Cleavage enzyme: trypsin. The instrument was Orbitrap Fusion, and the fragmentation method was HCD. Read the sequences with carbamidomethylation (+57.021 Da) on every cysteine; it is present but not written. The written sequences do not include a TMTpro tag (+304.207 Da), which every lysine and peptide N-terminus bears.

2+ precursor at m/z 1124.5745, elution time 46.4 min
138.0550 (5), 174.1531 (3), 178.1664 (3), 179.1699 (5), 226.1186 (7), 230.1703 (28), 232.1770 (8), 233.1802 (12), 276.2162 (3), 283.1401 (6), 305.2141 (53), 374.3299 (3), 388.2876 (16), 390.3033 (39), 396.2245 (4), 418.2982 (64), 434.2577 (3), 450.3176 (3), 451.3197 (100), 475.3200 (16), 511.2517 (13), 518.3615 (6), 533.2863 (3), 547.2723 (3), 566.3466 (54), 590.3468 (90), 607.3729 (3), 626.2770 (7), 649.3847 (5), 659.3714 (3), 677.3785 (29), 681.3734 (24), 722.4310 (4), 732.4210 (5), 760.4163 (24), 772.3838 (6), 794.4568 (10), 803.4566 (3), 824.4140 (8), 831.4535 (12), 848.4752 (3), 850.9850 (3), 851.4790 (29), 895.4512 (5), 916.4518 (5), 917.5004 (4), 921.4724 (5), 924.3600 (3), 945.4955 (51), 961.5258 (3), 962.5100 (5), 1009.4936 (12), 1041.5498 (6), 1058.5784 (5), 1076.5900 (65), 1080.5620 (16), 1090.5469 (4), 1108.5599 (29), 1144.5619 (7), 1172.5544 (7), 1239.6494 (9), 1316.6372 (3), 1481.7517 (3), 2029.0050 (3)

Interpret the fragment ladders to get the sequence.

For the precursor at m/z 1124.5745 in charge state 2+, the neutral mass is 2247.134 Da.

y series, read from the C-terminus, starting from water plus a proton (19.018):
y1 451.3197: +432.3019 = K(+304.21)
y2 566.3466: +115.0269 = D
y3 681.3734: +115.0268 = D
y4 794.4568: +113.0834 = L/I
y5 851.4790: +57.0222 = G
y7 1076.5900: +225.1110 = maybe P + Q; order not shown
y8 1239.6494: +163.0594 = Y
How far from the last y ion to MH+? 1008.49 = a gap (residues unknown)

b ladder, read from the N-terminal end, beginning with a proton (1.007):
b1 418.2982: +417.2909 = L/I with the terminal +304.21
b2 475.3200: +57.0218 = G
b3 590.3468: +115.0268 = D
b4 677.3785: +87.0317 = S
b5 824.4140: +147.0355 = M(+15.99)
b6 895.4512: +71.0372 = A
b7 1009.4936: +114.0424 = N
b8 1172.5544: +163.0608 = Y

Reading, N- to C-terminus: LGDSM[Oxidation]ANY<225.1110>GLDDK (unresolved stretches are given as masses). I and L are not distinguished.

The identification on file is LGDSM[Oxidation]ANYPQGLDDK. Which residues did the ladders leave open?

PQ accounts for the 225.1110 gap (calc. 225.111).
Total: 2247.134 Da calculated, 2247.134 Da from the precursor.

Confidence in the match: 99%
Interpreted peaks: PQ internal = 226.1186, PQG internal = 283.1401, whole tag = 305.2141, a1 = 390.3033, PQGL internal = 396.2245, b1 = 418.2982, y1 = 451.3197, b2 = 475.3200, PQGLD internal = 511.2517, y2 = 566.3466, b3 = 590.3468, PQGLDD internal = 626.2770, a4 = 649.3847, b4-H2O = 659.3714, b4 = 677.3785, y3 = 681.3734, b5-CH4SO = 760.4163, y4 = 794.4568, b5 = 824.4140, b6-CH4SO = 831.4535, y5 = 851.4790, b6 = 895.4512, b7-CH4SO = 945.4955, y6-H2O = 961.5258, y6-NH3 = 962.5100, b7 = 1009.4936, y7-H2O = 1058.5784, y7 = 1076.5900, b8-CH4SO = 1108.5599, a8 = 1144.5619, b8 = 1172.5544, y8 = 1239.6494